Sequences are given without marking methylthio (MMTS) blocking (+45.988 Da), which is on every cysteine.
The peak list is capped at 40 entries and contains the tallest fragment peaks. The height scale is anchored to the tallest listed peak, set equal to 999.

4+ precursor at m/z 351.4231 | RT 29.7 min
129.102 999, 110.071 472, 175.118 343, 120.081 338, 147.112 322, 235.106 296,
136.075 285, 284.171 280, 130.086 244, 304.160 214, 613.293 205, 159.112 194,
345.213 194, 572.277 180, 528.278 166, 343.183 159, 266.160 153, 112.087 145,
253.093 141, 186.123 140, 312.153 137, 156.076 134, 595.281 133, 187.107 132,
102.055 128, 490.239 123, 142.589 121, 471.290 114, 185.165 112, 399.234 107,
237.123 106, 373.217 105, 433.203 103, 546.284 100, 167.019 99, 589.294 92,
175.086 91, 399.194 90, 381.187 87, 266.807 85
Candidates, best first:
#1 DFRGEGKDVDHK: highly likely
PTMs: none | Chemical formula: C59H91N19O21 | Calculated mass: 1401.6637 Da | Precursor error: -0.3 ppm | Bonds covered: 5 of 11 | From protein: Glycerol-3-phosphate dehydrogenase [NAD(+)] 1 (GPD1, Q00055) | Residues: 205-216 | Taxon: Saccharomyces cerevisiae | Observed mass: 1401.663 Da
Annotation: 102.055 -> imm. E, 110.071 -> imm. H, 112.087 -> imm. R-NH3, 120.081 -> imm. F, 129.102 -> y1-H2O, 130.086 -> y1-NH3, 142.589 -> y2(2+), 147.112 -> y1, 235.106 -> a2, 266.160 -> y2-H2O, 266.807 -> y7(3+), 284.171 -> y2, 381.187 -> y3-H2O, 399.194 -> y3, 490.239 -> int. FRGE, 595.281 -> y5-H2O, 613.293 -> y5

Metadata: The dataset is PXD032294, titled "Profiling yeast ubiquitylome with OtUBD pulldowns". Sample organism: Saccharomyces cerevisiae. Experimental condition: material: whole cell lysate, affinity pulldown eluate; medium: YPD; time: mid-exponential phase. The protease used was trypsin. MS/MS acquired on Q Exactive.